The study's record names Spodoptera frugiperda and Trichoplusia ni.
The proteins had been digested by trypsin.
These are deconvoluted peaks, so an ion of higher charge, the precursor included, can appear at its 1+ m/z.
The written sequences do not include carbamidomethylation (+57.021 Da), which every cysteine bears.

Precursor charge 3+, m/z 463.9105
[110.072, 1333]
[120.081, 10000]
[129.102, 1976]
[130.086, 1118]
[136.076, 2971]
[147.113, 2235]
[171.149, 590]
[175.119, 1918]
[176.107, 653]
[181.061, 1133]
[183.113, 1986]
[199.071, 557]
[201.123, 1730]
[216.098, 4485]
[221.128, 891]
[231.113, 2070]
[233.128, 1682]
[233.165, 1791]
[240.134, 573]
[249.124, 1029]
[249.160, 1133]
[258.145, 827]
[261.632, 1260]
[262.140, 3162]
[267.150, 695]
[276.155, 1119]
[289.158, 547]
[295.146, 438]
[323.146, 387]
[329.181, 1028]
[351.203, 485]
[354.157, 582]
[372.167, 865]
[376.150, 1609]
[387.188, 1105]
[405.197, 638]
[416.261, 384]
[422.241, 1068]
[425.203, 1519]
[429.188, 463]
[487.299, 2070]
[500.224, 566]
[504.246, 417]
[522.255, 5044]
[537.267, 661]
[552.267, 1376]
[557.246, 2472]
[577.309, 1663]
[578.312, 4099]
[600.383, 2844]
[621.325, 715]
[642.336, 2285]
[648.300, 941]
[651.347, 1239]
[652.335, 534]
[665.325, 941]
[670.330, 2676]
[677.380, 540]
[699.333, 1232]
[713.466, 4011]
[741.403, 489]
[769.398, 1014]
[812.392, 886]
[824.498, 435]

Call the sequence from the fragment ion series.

The 3+ precursor at m/z 463.9105 corresponds to a neutral mass of 1388.710 Da.

y-ion series, C-terminus onward, starting at 19.018 (water plus a proton):
y1 147.113: +128.095 = K
y2 262.140: +115.027 = D
y3 425.203: +163.063 = Y
y4 522.255: +97.052 = P
y5 621.325: +99.070 = V
Subtracting the last y ion from MH+: 768.39 = a gap of unknown composition

Starting from a proton (1.007), the b series reads from the N-terminus:
b? 372.167: +371.160 = a gap of unknown composition
b? 429.188: +57.021 = G
b? 500.224: +71.036 = A
b? 557.246: +57.022 = G
b? 670.330: +113.084 = L/I
b? 769.398: +99.068 = V

These steps get as far as [371.160 Da]GAGLVVPYDK, leaving the gaps open. Read L as L or I.

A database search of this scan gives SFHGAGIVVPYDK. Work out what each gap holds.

371.160: SFH, 371.159 by calculation
Total: 1388.709 Da calculated, 1388.710 Da from the precursor.

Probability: 99%
Assignments: 147.113: y1+ +K, 262.140: y2+ +D, 425.203: y3+ +Y, 522.255: y4+ +P, 261.632: y4++, 621.325: y5+ +V, 578.312: y11++, 372.167: b3+ +SFH, 429.188: b4+ +G, 500.224: b5+ +A, 557.246: b6+ +G, 670.330: b7+ +I, 769.398: b8+ +V, 129.102: y1-H2O+, 130.086: y1-NH3+, 504.246: y4-H2O+, 354.157: b3-H2O+, 642.336: a7+, 741.403: a8+, 323.146: int. HGAG, 376.150: int. PYD, 110.072: Imm-H, 120.081: Imm-F, 136.076: Imm-Y